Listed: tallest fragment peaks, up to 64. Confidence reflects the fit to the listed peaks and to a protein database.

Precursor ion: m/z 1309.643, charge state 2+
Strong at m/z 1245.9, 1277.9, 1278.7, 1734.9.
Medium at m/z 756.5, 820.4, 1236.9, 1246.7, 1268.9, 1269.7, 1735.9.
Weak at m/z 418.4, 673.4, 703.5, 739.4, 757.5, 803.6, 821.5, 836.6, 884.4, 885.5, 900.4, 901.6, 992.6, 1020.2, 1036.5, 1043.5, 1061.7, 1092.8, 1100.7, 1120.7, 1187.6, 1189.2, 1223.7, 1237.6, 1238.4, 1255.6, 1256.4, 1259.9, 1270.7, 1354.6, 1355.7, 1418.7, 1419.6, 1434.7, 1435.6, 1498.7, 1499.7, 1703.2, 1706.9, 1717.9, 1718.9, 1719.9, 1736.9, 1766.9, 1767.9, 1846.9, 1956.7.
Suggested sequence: [iTRAQ8plex]-IPSAVGYQPTLATDM[Dioxidation]GTM[Oxidation]QER 0.30; else [iTRAQ8plex]-IPSAVGYQP[Oxidation]TLATDM[Dioxidation]GTMQER 0.10
Localization is not certain.
Measured neutral mass: 2617.271 Da
Annotated peaks for the leading candidate: 418.4: b1, 673.4: b4

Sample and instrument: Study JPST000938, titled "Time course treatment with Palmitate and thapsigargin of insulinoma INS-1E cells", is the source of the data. The sample material stems from Rattus rattus. Sample details: material: INS-1E insulinoma cells; strain: INS-1E. Protein cleavage by trypsin. Instrument used: LTQ Orbitrap Velos. Fragmentation used: CID. The fragment scans are low resolution (about ±0.5 m/z).